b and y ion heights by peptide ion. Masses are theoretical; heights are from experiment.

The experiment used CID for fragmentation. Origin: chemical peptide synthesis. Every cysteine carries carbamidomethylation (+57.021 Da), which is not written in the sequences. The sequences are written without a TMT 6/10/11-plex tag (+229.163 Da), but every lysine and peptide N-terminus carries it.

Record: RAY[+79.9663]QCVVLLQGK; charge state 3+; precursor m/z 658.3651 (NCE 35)
281.182 <1> <y_3²⁺>
337.724 <2> <y_4²⁺>
376.276 <34> <y_1>
386.271 <3> <b_1>
394.266 <2> <y_5²⁺>
414.702 <4> <b_4²⁺>
433.297 <49> <y_2>
443.800 <2> <y_6²⁺>
457.308 <1> <b_2>
493.334 <2> <y_7²⁺>
494.717 <3> <b_5²⁺>
544.252 <26> <b_6²⁺>
561.356 <50> <y_3>
573.349 <17> <y_8²⁺>
593.786 <60> <b_7²⁺>
637.379 <100> <y_9²⁺>
650.328 <49> <b_8²⁺>
674.440 <19> <y_4>
700.338 <3> <b_3>
706.870 <60> <b_9²⁺>
758.893 <3> <y_10²⁺>
770.899 <50> <b_10²⁺>
787.524 <12> <y_5>
794.412 <2> <y_11²⁺>
799.410 <23> <b_11²⁺>
828.397 <4> <b_4>
886.592 <2> <y_6>
1087.496 <4> <b_6>
1186.564 <4> <b_7>
1299.648 <2> <b_8>
1412.732 <2> <b_9>

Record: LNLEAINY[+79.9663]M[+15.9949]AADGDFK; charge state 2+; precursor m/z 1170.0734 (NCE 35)
343.254 <4> <b_1>
376.276 <13> <y_1>
457.297 <15> <b_2>
523.344 <86> <y_2>
570.381 <13> <b_3>
638.371 <3> <y_3>
671.783 <8> <y_9²⁺>
695.393 <100> <y_4>
699.424 <49> <b_4>
728.805 <2> <y_10²⁺>
770.461 <32> <b_5>
810.419 <19> <y_5>
820.865 <1> <y_12²⁺>
881.457 <12> <y_6>
883.545 <39> <b_6>
885.386 <3> <y_13²⁺>
941.928 <3> <y_14²⁺>
952.494 <13> <y_7>
997.588 <20> <b_7>
998.950 <12> <y_15²⁺>
1099.529 <15> <y_8>
1240.618 <14> <b_8>
1342.559 <10> <y_9>
1387.653 <5> <b_9>
1456.602 <21> <y_10>
1458.690 <8> <b_10>
1529.727 <12> <b_11>
1569.686 <11> <y_11>
1640.723 <16> <y_12>
1644.754 <64> <b_12>
1701.776 <2> <b_13>
1769.766 <3> <y_13>
1816.803 <31> <b_14>
1882.850 <5> <y_14>
1963.871 <6> <b_15>
1996.892 <7> <y_15>

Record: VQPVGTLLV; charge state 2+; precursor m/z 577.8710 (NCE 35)
231.170 <31> <y_2>
344.254 <15> <y_3>
457.297 <23> <b_2>
502.324 <15> <y_5>
653.418 <15> <b_4>
698.445 <15> <y_7>
811.488 <31> <b_6>
924.572 <100> <b_7>

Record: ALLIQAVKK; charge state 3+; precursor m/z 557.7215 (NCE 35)
188.642 <5> <y_1²⁺>
301.207 <47> <b_1>
367.270 <23> <y_2²⁺>
376.276 <54> <y_1>
414.291 <59> <b_2>
416.805 <39> <y_3²⁺>
452.323 <62> <y_4²⁺>
516.352 <65> <y_5²⁺>
527.375 <100> <b_3>
572.895 <79> <y_6²⁺>
629.437 <87> <y_7²⁺>
640.460 <57> <b_4>
648.444 <54> <b_8²⁺>
685.979 <84> <y_8²⁺>
733.534 <43> <y_2>
768.518 <39> <b_5>
832.602 <20> <y_3>
839.555 <29> <b_6>
903.639 <25> <y_4>
938.624 <18> <b_7>
1031.698 <15> <y_5>
1144.782 <6> <y_6>

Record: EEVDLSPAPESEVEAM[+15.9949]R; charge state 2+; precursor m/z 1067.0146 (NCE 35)
359.213 <5> <b_1>
393.191 <3> <y_3>
488.255 <15> <b_2>
522.234 <1> <y_4>
587.324 <11> <b_3>
621.302 <3> <y_5>
702.351 <100> <b_4>
750.345 <1> <y_6>
773.856 <7> <y_14²⁺>
815.435 <35> <b_5>
837.377 <8> <y_7>
902.467 <56> <b_6>
999.520 <21> <b_7>
1070.557 <6> <b_8>
1134.510 <2> <y_10>
1167.609 <26> <b_9>
1231.562 <35> <y_11>
1296.652 <10> <b_10>
1318.594 <21> <y_12>
1431.678 <37> <y_13>
1512.727 <6> <b_12>
1546.705 <7> <y_14>
1611.795 <4> <b_13>
1645.774 <5> <y_15>
1740.838 <11> <b_14>
1774.816 <2> <y_16>
1811.875 <2> <b_15>
1958.910 <2> <b_16>